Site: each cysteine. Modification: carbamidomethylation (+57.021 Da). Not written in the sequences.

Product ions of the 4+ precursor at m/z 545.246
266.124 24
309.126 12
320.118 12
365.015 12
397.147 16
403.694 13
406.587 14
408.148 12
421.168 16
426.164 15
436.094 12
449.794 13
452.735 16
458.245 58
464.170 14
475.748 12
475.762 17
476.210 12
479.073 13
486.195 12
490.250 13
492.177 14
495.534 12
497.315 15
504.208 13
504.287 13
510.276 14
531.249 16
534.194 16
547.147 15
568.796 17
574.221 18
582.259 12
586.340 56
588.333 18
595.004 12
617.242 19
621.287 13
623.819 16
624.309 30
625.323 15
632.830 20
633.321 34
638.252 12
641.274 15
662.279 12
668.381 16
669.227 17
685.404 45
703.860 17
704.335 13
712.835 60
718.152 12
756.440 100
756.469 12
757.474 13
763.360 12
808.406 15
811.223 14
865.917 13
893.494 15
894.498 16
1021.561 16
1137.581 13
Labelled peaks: 320.118 [b3]; 421.168 [internal STMT]; 458.245 [y3]; 475.762 [y8^2]; 534.194 [b5-H2O]; 568.796 [y10^2]; 586.340 [y4]; 623.819 [y11-H2O^2]; 624.309 [y11-NH3^2]; 632.830 [y11^2]; 668.381 [y5-NH3]; 685.404 [y5]; 704.335 [y12-NH3^2]; 712.835 [y12^2]; 756.440 [y6]; 763.360 [y13^2]; 893.494 [y7]; 894.498 [y7 M+1]; 1021.561 [y9]
Sequences that fit:
#1 MSTMTTTCQDAGHAVKPWR (confidence 0.99)
Modified residues: only the fixed ones
Monoisotopic mass: 2176.9816 Da
Share of listed intensity explained: 46%
Neutral mass: 2176.955 Da
Peptide ends: one end was not made by the enzyme
Order not fixed by the main ion series: M1-T3, M4-T6, P17-R19

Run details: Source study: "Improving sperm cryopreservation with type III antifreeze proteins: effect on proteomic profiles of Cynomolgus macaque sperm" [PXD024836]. Proteins were cut into peptides with trypsin. Acquisition was done on timsTOF Pro.